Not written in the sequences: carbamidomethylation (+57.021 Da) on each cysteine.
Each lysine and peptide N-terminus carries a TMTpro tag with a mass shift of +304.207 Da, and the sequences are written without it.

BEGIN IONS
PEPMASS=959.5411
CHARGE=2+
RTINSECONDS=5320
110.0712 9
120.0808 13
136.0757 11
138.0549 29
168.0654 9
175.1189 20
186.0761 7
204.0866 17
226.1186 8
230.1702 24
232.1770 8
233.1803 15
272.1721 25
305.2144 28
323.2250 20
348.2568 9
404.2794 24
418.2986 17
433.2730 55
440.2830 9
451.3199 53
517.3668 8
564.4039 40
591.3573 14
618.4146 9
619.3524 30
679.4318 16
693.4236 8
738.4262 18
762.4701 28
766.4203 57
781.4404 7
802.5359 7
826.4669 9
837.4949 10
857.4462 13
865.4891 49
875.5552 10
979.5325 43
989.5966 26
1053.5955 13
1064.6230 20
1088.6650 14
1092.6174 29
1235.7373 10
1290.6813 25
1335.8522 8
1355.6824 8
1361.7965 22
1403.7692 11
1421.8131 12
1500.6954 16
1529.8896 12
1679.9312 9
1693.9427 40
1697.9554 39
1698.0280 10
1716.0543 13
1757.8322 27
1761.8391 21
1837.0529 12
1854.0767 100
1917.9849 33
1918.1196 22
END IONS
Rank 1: QWFVNIM[Oxidation]DIK
Est. probability: 99%
Next best: none
Modified residues: oxidation on M7; Elemental formula: C77[13C]14H142N16[15N]4O22S; Calculated mass: 1917.0679 Da; Precursor mass error: -0.2 ppm; Intensity explained: 47%; Species: Rattus norvegicus; Observed mass: 1917.068 Da
Annotated peaks: imm(F) (120.0808); tag ion (305.2144); b1 (433.2730); y1 (451.3199); y2 (564.4039); a2 (591.3573); b2 (619.3524); y3 (679.4318); a3 (738.4262); y4-CH4SO (762.4701); b3 (766.4203); y4 (826.4669); a4 (837.4949); b4 (865.4891); y5-CH4SO (875.5552); b5 (979.5325); y6-CH4SO (989.5966); y6 (1053.5955); a6 (1064.6230); y7-CH4SO (1088.6650); b6 (1092.6174); y8-CH4SO (1235.7373); b8-CH4SO (1290.6813); b9-CH4SO (1403.7692); y9-CH4SO (1421.8131)

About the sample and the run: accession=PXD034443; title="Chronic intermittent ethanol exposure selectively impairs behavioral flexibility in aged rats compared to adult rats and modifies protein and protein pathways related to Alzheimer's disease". The sample is from Rattus norvegicus. Experimental condition: material: hippocampus; time: aged (70 weeks old at start); tmt mix: ethanol gavage and water gavage rats; fraction: 16. Protease: trypsin. The data come from Q Exactive HF.